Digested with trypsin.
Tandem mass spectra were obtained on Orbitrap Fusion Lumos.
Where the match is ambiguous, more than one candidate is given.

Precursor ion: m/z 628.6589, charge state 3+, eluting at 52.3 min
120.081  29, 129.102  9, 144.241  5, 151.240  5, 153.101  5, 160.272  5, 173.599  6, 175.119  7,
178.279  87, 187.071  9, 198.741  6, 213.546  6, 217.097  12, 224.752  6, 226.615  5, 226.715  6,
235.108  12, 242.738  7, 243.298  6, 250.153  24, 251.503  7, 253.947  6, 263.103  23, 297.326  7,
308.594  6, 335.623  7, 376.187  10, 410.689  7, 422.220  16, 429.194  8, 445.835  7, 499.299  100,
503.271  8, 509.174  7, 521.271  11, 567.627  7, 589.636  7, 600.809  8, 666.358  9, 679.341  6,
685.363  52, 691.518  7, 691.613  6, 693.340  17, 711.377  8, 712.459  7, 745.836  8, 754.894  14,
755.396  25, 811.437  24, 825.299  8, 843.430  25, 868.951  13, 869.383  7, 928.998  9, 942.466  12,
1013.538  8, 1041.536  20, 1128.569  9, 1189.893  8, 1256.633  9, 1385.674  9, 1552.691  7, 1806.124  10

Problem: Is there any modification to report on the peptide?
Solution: None to report.

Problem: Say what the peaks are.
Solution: 175.12 is y1, 499.30 is y4, 250.15 is y4^2, 685.36 is y6, 843.43 is y8, 422.22 is y8^2, 1013.54 is y10, 711.38 is y14^2, 754.89 is y15^2, 811.44 is y16^2, 868.95 is y17^2, 263.10 is b2, 376.19 is b3, 942.47 is b9, 1041.54 is b10, 521.27 is b10^2, 1128.57 is b11, 1256.63 is b13, 1385.67 is b14, 693.34 is b14^2, 235.11 is a2, 187.07 is int(GE), 120.08 is immonium F, 755.40 is y15^2 iso1

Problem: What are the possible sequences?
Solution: FDLSALHSAVSAGEPLNR
Posterior probability: 0.99
Other possibilities: nothing close

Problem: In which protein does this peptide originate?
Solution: Uncharacterized acyl--CoA ligase YtcI (ytcI, C0SPB0), residues 284 to 301.